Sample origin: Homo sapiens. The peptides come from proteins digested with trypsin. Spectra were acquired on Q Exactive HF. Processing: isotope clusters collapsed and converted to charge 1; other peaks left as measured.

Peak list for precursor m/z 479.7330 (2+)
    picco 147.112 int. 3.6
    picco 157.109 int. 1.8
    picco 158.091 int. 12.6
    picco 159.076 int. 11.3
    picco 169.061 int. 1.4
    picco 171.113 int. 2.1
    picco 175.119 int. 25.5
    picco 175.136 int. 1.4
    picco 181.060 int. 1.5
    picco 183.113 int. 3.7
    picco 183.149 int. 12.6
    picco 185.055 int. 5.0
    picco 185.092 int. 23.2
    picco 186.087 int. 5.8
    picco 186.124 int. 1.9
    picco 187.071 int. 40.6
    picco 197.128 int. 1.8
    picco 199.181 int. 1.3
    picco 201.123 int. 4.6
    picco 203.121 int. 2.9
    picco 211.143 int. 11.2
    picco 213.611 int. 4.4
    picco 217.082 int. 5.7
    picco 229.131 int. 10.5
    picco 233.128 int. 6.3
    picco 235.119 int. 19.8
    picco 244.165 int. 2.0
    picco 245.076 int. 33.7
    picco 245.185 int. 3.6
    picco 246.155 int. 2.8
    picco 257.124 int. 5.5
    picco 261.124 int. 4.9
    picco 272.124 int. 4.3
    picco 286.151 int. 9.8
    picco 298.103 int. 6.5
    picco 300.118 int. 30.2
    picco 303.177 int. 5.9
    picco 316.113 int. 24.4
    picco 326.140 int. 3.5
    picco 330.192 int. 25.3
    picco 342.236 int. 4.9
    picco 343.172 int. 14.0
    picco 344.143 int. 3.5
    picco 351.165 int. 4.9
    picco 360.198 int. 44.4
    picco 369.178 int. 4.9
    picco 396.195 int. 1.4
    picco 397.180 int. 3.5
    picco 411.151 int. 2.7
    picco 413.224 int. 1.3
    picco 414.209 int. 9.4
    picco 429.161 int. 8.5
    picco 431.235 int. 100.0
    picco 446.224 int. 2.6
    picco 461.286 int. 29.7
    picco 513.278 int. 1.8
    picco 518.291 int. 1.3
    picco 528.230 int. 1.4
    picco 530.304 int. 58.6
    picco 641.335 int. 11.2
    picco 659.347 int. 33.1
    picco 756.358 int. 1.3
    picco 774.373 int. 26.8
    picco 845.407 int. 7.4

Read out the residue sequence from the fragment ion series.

The precursor, m/z 479.7330 with charge state 2+, has neutral mass 957.451 Da.

The y-ion series, read from the C-terminus, with a start of 19.018 (water plus a proton):
y1 175.119: +156.101 = R
y2 246.155: +71.036 = A
y3 303.177: +57.022 = G
y4 360.198: +57.021 = G
y5 431.235: +71.037 = A
y6 530.304: +99.069 = V
y7 659.347: +129.043 = E
y8 774.373: +115.026 = D
y9 845.407: +71.034 = A
Spacing between the final y ion and MH+: 113.05 = A with the terminal +42.01

b ladder as read from the N-terminus, with a proton (1.007) as the base:
b2 185.092: +184.085 = perhaps P + S (order unknown)
b3 300.118: +115.026 = D
b4 429.161: +129.043 = E
b5 528.230: +99.069 = V

The match is (+42.01)-AADEVAGGAR (calculated mass 957.452 Da).

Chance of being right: 99%
Ion assignments: 175.119 y_1; 246.155 y_2; 303.177 y_3; 360.198 y_4; 431.235 y_5; 530.304 y_6; 659.347 y_7; 774.373 y_8; 845.407 y_9; 185.092 b_2; 300.118 b_3; 429.161 b_4; 528.230 b_5; 157.109 y_1-H2O; 158.091 y_1-NH3; 229.131 y_2-NH3; 286.151 y_3-NH3; 343.172 y_4-NH3; 414.209 y_5-NH3; 513.278 y_6-NH3; 641.335 y_7-H2O; 756.358 y_8-H2O; 411.151 b_4-H2O; 272.124 a_3; 159.076 int AD-CO; 171.113 int VA; 186.087 int AGG; 187.071 int AD; 217.082 int DE-CO; 245.076 int DE; 257.124 int AGGA; 298.103 int ADE-H2O; 316.113 int ADE; 344.143 int DEV